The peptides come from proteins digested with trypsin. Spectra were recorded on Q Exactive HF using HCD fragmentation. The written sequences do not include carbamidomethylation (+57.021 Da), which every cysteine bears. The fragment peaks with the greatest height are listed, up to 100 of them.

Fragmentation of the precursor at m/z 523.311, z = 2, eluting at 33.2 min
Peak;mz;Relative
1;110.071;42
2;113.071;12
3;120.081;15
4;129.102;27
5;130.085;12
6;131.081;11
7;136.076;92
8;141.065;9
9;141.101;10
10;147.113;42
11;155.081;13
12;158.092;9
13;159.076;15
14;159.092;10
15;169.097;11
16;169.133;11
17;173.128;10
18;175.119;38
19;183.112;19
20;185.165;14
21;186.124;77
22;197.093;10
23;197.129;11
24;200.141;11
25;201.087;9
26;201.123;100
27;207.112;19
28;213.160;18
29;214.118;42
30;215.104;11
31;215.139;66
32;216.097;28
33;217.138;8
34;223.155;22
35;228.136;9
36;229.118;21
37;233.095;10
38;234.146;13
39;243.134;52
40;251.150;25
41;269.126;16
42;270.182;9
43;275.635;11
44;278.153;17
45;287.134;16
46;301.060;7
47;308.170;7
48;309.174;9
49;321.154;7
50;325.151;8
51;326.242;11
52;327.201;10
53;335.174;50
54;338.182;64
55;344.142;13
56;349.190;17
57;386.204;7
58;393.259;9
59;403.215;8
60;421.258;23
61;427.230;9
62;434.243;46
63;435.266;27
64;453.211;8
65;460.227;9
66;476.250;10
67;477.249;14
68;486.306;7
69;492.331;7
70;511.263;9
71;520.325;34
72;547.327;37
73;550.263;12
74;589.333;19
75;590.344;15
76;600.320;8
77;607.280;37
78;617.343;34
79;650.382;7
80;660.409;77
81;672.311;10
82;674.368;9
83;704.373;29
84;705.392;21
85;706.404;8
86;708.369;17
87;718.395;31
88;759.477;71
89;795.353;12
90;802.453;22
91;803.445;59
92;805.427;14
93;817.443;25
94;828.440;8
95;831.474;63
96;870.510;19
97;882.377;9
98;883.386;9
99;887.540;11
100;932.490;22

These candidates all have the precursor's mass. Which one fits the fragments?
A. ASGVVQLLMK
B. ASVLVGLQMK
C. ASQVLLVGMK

Answer C: ASQVLLVGMK.

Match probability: 99%
Explained peaks: 147.113 [y1], 278.153 [y2], 335.174 [y3], 434.243 [y4], 547.327 [y5], 660.409 [y6], 759.477 [y7], 887.540 [y8], 159.076 [b2], 287.134 [b3], 386.204 [b4], 129.102 [y1-18], 130.085 [y1-17], 870.510 [y8-17], 141.065 [b2-18], 269.126 [b3-18], 131.081 [a2], 270.182 [internal LVG], 326.242 [internal VLL]
Probable second peptide in the scan: HIGLVYSGMGPDYR/3 at m/z 522.26, with 175.119 [y1], 251.150 [b2], 308.170 [b3], 338.182 [y2], 421.258 [b4], 453.211 [y3], 520.325 [b5], 550.263 [y4], 607.280 [y5], 882.377 [y8]